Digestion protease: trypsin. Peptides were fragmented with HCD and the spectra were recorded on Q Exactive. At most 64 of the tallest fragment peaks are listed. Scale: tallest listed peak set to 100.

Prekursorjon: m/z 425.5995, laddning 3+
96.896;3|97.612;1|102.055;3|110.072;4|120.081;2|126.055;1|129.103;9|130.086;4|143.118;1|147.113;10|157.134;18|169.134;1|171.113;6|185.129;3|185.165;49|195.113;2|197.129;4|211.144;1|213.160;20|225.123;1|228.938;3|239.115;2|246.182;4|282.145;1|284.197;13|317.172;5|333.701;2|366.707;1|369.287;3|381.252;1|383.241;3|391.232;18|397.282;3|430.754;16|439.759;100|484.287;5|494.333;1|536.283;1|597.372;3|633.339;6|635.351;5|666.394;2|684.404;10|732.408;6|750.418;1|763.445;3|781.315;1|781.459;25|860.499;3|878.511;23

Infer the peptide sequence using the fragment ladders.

The 3+ precursor at m/z 425.5995 corresponds to a neutral mass of 1273.777 Da.

y ladder as read from the C-terminus, with water plus a proton (19.018) as the base:
y1 147.113: +128.095 = K
y2 246.182: +99.069 = V
y3 383.241: +137.059 = H
y4 484.287: +101.046 = T
y5 597.372: +113.085 = L/I
y6 684.404: +87.032 = S
y7 781.459: +97.055 = P
y8 878.511: +97.052 = P
Gap from the last y ion to MH+: 396.27 = an unresolved gap

b ladder (N-terminus first), start = proton (1.007):
b2 213.160: +212.153 = a gap that may be L/I + V (this step gives no order)
b3 284.197: +71.037 = A
b4 397.282: +113.085 = L/I
b5 494.333: +97.051 = P

Putting the steps together: [gap 212.153]ALPPSLTHVK. This is not a full sequence. Mass does not tell L from I, so L stands for either.

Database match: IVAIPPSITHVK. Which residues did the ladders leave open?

The gap of 212.153 is IV, calculated 212.152.
Its calculated mass is 1273.776 Da, and the precursor gives 1273.777.

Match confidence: very high
Labelled peaks: imm H at 110.072; y1-H2O at 129.103; y1-NH3 at 130.086; internal VA-CO at 143.118; y1 at 147.113; internal AI-CO at 157.134; internal VA at 171.113; internal AI at 185.129; a2 at 185.165; internal PP at 195.113; internal IP at 211.144; b2 at 213.160; internal TH at 239.115; y2 at 246.182; internal PPS at 282.145; b3 at 284.197; y6-H2O(2+) at 333.701; a4 at 369.287; internal VAIP at 381.252; y3 at 383.241; y7(2+) at 391.232; b4 at 397.282; y8-H2O(2+) at 430.754; y8(2+) at 439.759; y4 at 484.287; b5 at 494.333; internal PSITH at 536.283; y5 at 597.372; internal PPSITH at 633.339; internal PSITHV at 635.351; y6-H2O at 666.394; y6 at 684.404; y7-H2O at 763.445; y7 at 781.459; y8-H2O at 860.499; y8 at 878.511